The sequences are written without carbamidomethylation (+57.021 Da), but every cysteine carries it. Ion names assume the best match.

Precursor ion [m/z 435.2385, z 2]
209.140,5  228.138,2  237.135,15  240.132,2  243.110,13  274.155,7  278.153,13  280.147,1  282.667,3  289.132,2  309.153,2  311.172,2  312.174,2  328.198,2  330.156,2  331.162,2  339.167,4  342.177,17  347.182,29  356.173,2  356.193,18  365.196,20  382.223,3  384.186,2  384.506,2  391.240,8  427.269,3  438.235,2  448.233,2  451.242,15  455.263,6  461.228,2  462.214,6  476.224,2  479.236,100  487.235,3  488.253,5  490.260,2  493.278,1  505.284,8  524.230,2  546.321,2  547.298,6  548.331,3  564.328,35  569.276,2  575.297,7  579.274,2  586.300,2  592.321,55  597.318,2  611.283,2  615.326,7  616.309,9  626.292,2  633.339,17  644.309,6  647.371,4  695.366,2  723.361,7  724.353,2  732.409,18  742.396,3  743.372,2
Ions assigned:
278.153,y2
391.240,y3
505.284,y4
633.339,y5
732.409,y6
237.135,b2
365.196,b3
479.236,b4
592.321,b5
723.361,b6
488.253,y4-17
616.309,y5-17
347.182,b3-18
461.228,b4-18
462.214,b4-17
575.297,b5-17
209.140,a2
451.242,a4
564.328,a5
695.366,a6
243.110,int(QN)
342.177,int(VQN)
356.193,int(QNI)
455.263,int(VQNI)
487.235,int(QNIM)
Candidates, best first: {"HVQNIMK": "very strong"}
Mods: none
Mass error: +4.1 ppm
Bonds covered: 6 of 6
Neutral mass: 868.462 Da
Cleavage: one end was not made by the enzyme

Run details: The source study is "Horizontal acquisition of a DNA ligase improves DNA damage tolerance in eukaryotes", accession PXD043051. The analysed material came from Adineta vaga. Recorded for this sample: material: whole animal soluble protein extract. The sample was digested using trypsin. Acquisition was done on timsTOF Pro.